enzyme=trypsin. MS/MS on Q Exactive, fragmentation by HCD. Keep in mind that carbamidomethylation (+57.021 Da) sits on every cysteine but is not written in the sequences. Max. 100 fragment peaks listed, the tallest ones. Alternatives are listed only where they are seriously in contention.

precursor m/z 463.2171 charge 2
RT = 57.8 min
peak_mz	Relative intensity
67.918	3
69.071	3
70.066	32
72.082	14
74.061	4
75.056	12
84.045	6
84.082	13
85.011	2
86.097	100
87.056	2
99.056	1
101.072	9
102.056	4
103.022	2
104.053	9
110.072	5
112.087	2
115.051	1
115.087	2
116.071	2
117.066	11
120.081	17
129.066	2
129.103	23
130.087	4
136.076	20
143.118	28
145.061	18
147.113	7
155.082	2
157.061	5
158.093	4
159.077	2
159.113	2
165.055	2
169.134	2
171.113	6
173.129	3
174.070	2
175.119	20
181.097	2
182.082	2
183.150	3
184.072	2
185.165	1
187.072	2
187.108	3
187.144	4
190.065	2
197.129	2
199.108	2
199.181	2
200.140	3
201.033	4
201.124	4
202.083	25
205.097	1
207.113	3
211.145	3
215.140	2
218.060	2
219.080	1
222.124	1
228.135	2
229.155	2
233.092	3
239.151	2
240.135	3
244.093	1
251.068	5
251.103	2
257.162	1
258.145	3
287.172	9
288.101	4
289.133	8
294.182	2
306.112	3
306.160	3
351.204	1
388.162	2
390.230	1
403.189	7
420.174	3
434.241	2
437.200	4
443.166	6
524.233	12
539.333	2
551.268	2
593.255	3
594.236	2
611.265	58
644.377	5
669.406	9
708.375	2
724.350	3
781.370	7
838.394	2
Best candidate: SGGIASM[Oxidation]MR [highly likely]
Mods: oxidation on M7
Theoretical neutral mass: 924.4157 Da
Precursor error: +4.2 ppm
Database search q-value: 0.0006
Precursor neutral mass: 924.420 Da
Stretches of unproven order: A5-M7
Marked peaks:
86.097,imm L/I
87.056,internal-GG-CO
104.053,imm M
112.087,imm R-NH3
115.051,internal-GG
117.066,a_2
143.118,internal-GI-CO
145.061,b_2
158.093,y_1-NH3
159.077,internal-AS
171.113,internal-GI
175.119,y_1
184.072,b_3-H2O
202.083,b_3
228.135,internal-GGI
288.101,internal-ASM[Oxidation]-H2O
289.133,y_2-NH3
306.112,internal-ASM[Oxidation]
306.160,y_2
593.255,y_5-H2O
594.236,y_5-NH3
611.265,y_5
724.350,y_6
781.370,y_7
838.394,y_8